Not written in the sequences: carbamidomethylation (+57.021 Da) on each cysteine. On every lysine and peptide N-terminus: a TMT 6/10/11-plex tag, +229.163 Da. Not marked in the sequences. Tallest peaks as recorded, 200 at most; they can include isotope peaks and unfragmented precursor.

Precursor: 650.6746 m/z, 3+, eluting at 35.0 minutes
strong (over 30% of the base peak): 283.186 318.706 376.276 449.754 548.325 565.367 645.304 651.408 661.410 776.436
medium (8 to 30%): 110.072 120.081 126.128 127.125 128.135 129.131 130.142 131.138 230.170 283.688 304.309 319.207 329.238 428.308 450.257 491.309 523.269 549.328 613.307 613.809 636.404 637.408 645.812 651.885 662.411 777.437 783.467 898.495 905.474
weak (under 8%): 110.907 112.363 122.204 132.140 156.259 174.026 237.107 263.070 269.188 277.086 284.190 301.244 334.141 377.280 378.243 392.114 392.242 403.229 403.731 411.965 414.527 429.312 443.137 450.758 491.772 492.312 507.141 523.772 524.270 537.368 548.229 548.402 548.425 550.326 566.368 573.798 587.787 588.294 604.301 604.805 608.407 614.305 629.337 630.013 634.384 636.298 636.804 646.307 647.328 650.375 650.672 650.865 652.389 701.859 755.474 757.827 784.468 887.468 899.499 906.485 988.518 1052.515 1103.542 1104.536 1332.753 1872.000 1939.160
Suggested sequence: VVHAFDM[+15.9949]EDLGDK (prob. 0.99)
Elemental formula: C80[13C]8H138N18[15N]2O27S; Theoretical neutral mass: 1948.9970 Da; Matched intensity: 80%; Source protein: CDGSH iron-sulfur domain-containing protein 1 (Cisd1, B0K020); Neutral mass: 1949.002 Da; Order not fixed by the main ion series: none
Fragment assignments: y3 548.325, y1 376.276, b6 2+ 449.754, b3 2+ 283.186, y4 661.410, b9 2+ 645.304, b3 565.367, y5 776.436, b4 2+ 318.706, b2 428.308, b4 636.404, y3 isotope 549.328, intact tag 230.170, imm(H) 110.072, tag reporter 131.138, y6 905.474, b6 2+ isotope 450.257, y2 491.309, tag reporter 126.128, tag reporter 127.125, tag reporter 128.135, tag reporter 129.131, tag reporter 130.142, b1 329.238, b6 898.495, y4 isotope 662.411, b7 2+ 523.269, b5 783.467, y5 isotope 777.437, b3 2+ isotope 283.688, b4 2+ isotope 319.207, b4 isotope 637.408, imm(F) 120.081, internal-DM[+15.9949]E 392.114, b2 isotope 429.312, a3 537.368, y7-CH4SO 988.518, b3 isotope 566.368, b7 2+ isotope 523.772, parent-CH4SO 3+ 629.337, y1 isotope 377.280, internal-AFD 334.141, b8 2+ 587.787, y6 isotope 906.485, internal-DM[+15.9949] 263.070, y8-CH4SO 1103.542, b9-H2O 2+ 636.298, parent 3+ 650.672, a1 301.244, y6-H2O 887.468, b6 isotope 899.499, y7 1052.515, b8 2+ isotope 588.294, y8-CH4SO isotope 1104.536, b5 isotope 784.468, internal-DM[+15.9949]ED 507.141, internal-M[+15.9949]E 277.086, b10 2+ 701.859, b9-H2O 2+ isotope 636.804, a5 755.474, y2 isotope 492.312, b6 2+ 2nd isotope 450.758, b7 2+ 2nd isotope 524.270, a4 608.407, y3 2nd isotope 550.326, b3 2+ 2nd isotope 284.190, b5 2+ 392.242, tag reporter isotope 132.140

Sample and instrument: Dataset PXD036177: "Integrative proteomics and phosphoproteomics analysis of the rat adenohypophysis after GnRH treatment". The sample was taken from Rattus norvegicus. Experimental condition: material: adenohypophysis; multiplexed conditions: negative control and GnRH (gonadorelin) treated. For digestion, trypsin was used. Instrument: Q Exactive HF; fragmentation: HCD.